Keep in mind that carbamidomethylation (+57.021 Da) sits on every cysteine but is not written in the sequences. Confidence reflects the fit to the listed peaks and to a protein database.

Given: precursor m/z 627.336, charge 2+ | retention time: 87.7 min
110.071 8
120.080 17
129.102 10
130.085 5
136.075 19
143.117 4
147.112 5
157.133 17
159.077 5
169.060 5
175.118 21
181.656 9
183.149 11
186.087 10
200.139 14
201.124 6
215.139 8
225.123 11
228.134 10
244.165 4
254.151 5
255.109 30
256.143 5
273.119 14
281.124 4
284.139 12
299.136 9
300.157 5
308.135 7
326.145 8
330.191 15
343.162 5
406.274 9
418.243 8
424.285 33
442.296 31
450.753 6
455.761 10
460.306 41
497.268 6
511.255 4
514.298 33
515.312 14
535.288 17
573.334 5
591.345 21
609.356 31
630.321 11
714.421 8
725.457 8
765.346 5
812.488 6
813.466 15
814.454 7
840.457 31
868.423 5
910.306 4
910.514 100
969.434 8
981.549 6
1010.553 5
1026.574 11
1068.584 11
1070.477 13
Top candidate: ANSAPWLPIER
Estimated probability: 0.99
Molecular formula: C57H88N16O16
Monoisotopic mass: 1252.6564 Da
Intensity explained: 32%
Backbone bonds with an ion: 6 of 10
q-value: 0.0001
From protein: Conserved protein (Rv3013, O53260)
Protein positions: 145-155
Observed mass: 1252.657 Da
Assignments:
m/z 910.514: y7
m/z 514.298: y4
m/z 255.109: b3-H2O
m/z 175.118: y1
m/z 813.466: y6
m/z 273.119: b3
m/z 1068.584: y9
m/z 455.761: y7(2+)
m/z 186.087: b2
m/z 326.145: b4-H2O
m/z 497.268: y4-NH3
m/z 981.549: y8
m/z 169.060: b2-NH3
Probably mixed in: ELGLPLPDAATR (2+, m/z 626.85): b3 300.157, y4 418.243, y6 630.321, y8 840.457

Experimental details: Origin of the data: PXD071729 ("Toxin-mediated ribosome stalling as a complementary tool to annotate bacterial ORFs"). Source species: Mycobacterium tuberculosis H37Rv. The digestion used trypsin. Acquisition instrument: Orbitrap Eclipse.